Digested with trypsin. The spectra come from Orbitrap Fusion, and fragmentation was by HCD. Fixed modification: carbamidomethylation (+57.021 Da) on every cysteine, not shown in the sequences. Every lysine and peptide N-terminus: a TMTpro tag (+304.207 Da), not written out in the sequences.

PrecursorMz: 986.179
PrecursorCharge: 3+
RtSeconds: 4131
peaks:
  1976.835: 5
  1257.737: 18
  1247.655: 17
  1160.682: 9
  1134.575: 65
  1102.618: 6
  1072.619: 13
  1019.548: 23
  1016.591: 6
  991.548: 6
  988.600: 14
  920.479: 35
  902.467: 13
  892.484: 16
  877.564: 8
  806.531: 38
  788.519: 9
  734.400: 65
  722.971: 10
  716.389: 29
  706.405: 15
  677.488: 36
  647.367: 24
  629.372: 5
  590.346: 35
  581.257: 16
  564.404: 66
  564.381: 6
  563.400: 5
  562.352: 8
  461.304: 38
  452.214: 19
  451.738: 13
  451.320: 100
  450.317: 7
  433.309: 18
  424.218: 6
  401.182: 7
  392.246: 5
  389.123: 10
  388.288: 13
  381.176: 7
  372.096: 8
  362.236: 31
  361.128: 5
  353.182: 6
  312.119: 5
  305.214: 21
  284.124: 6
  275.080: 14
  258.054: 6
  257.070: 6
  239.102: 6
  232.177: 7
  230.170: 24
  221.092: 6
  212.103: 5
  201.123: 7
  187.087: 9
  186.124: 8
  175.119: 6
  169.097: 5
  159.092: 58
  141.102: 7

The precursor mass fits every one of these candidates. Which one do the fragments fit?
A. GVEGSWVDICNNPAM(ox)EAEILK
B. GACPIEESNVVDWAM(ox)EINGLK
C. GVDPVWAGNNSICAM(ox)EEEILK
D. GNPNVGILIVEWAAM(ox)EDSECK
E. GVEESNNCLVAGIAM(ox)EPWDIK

A, i.e. GVEGSWVDICNNPAM(ox)EAEILK. The b and y ions that match come to 14 for A, 3 for B, 6 for C, 2 for D and 6 for E.

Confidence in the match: probable
Annotated peaks:
- 141.102: internal-PA-28
- 159.092: immonium W
- 169.097: internal-PA
- 212.103: internal-NP
- 275.080: internal-CN
- 305.214: whole tag
- 362.236: b1
- 389.123: internal-CNN
- 401.182: internal-WVD
- 433.309: a2
- 451.320: y1
- 461.304: b2
- 562.352: a3
- 564.404: y2
- 590.346: b3
- 647.367: b4
- 677.488: y3
- 706.405: a5
- 716.389: b5-18
- 734.400: b5
- 788.519: y4-18
- 806.531: y4
- 877.564: y5
- 892.484: a6
- 902.467: b6-18
- 920.479: b6
- 988.600: y6-18
- 991.548: a7
- 1019.548: b7
- 1134.575: b8
- 1160.682: y8-64
- 1247.655: b9
- 1257.737: y9-64